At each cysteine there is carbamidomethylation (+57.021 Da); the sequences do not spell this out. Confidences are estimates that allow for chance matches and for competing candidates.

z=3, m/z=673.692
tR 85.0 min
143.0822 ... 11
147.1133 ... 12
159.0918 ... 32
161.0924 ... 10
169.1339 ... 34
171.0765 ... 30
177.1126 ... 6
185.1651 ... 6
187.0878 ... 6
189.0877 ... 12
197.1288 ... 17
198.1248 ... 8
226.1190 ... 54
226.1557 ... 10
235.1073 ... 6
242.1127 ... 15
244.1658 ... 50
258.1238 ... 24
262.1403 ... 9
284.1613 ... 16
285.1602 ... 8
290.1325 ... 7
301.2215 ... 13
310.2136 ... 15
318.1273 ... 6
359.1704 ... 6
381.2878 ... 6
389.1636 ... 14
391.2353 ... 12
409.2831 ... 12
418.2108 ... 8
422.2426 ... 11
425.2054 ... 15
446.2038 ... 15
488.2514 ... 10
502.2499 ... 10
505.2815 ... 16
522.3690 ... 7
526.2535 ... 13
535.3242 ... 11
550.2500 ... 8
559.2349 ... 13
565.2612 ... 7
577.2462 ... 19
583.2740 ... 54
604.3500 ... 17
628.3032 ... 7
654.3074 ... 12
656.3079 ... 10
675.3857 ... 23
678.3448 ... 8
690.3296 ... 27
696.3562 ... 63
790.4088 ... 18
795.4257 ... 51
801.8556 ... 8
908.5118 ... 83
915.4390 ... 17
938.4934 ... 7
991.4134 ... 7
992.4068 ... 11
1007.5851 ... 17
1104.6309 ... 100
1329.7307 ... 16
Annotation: 147.11: y1 | 159.09: Imm-W | 161.09: a2 | 169.13: internal-PV-CO | 171.08: b2-H2O | 189.09: b2 | 197.13: internal-PV | 198.12: internal-PQ-CO | 226.12: internal-PQ | 242.11: b3-H2O | 258.12: internal-AW | 262.14: y2 | 290.13: internal-WM-CO | 310.21: internal-PVL | 318.13: internal-WM | 359.17: internal-TAW | 389.16: internal-AWM | 409.28: internal-PVLV | 418.21: a4 | 422.24: internal-PQPV | 425.21: y3 | 446.20: b4 | 502.25: internal-AWML | 522.37: internal-PVLVI | 526.25: y4 | 535.32: internal-PQPVL | 559.23: b5-H2O | 565.26: y5-H2O | 577.25: b5 | 583.27: y5 | 678.34: y6-H2O | 690.33: b6 | 696.36: y6 | 795.43: y7 | 908.51: y8 | 915.44: b8 | 1007.59: y9 | 1104.63: y10 | 1329.73: y12
Assignment: STAWMLPQPVLVIGTYDK
P(correct): 99%
Other contenders: n/a
Calculated mass: 2018.0547 Da
Explained intensity: 74%
Cleavages seen: 14 of 17
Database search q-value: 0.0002
Protein: Putative flavin reductase domain protein (PBR_1279, D8DTM8)
Residues: 31-48
Observed mass: 2018.054 Da
Order not fixed by the main ion series: S1-T2, A3-W4, P7-Q8

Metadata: Material from Segatella baroniae B14 was analysed. Conditions of this sample: strain: B14; material: cells; medium: M2-B. For digestion, trypsin was used. Instrument and fragmentation method: Q Exactive HF, HCD.